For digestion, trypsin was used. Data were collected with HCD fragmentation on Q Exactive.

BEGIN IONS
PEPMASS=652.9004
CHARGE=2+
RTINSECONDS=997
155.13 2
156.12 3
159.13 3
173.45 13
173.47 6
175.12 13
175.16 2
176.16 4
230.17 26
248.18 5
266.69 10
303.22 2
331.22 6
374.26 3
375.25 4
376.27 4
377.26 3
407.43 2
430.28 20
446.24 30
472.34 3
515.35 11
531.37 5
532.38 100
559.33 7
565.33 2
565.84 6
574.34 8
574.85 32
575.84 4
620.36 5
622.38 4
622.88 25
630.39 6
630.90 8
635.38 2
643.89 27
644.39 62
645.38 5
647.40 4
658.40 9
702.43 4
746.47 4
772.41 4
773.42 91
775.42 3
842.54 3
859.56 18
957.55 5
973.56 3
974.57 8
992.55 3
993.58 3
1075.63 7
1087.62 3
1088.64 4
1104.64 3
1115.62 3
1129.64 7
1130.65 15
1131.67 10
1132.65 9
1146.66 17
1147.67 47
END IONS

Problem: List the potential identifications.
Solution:
  (+229.16)-TDLVDK(+229.16)R, almost certain

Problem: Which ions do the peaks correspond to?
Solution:
y1 175.12
whole tag 230.17
a1 303.22
b1 331.22
y5^2 430.28
b2 446.24
y2-NH3 515.35
y2 532.38
b3 559.33
b6^2 565.84
p-H2O^2 643.89
p-NH3^2 644.39
y3 647.40
b4 658.40
y4 746.47
b5 773.42
y5 859.56
y6-NH3 957.55

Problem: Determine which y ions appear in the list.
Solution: y1, y2, y3, y4 and y5.

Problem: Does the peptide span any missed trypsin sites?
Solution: The missed-cleavage count is 1, with no cut after K6.

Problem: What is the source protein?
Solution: Ras-related protein RABH1b (RABH1B, O80501), residues 124 to 130 (shared; other genes: 1).